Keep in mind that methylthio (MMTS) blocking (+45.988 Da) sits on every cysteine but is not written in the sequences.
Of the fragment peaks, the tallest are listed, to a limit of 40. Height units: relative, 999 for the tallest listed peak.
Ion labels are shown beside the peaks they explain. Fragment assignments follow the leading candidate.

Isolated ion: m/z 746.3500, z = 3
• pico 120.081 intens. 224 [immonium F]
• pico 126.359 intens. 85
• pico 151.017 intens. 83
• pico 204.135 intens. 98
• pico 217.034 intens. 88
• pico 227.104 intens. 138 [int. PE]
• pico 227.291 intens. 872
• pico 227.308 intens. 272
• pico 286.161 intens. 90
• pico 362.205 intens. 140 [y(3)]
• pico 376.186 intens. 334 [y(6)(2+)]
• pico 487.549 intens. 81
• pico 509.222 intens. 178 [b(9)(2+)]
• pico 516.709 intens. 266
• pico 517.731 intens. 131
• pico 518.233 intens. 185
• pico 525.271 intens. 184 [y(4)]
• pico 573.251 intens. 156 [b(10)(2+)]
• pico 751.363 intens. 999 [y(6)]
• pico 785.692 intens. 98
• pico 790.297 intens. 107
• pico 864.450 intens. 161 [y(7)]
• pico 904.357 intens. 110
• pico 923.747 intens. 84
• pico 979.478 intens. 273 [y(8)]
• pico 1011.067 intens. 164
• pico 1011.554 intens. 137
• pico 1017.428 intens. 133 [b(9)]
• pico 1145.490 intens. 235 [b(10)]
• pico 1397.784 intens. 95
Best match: LPSAHTCFNQLDLPEYQSK
Chance of being right: 90%
Modified residues: only the fixed ones | Elemental formula: C98H149N25O31S2 | Mass error: -0.5 ppm | Share of listed intensity explained: 51% | Cleavages seen: 7 of 18 | Measured neutral mass: 2236.028 Da

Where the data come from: The biological material was derived from Arabidopsis thaliana. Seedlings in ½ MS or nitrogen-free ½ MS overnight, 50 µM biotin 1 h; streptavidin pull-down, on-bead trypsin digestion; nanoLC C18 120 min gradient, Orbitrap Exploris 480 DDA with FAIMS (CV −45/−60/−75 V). Conditions of this sample: strain: Col-0; material: seedlings, 7-day-old; extract: streptavidin pull-down of biotinylated proteins, on-bead trypsin digest. Digested with trypsin. Spectra from Orbitrap Exploris 480, fragmentation method HCD.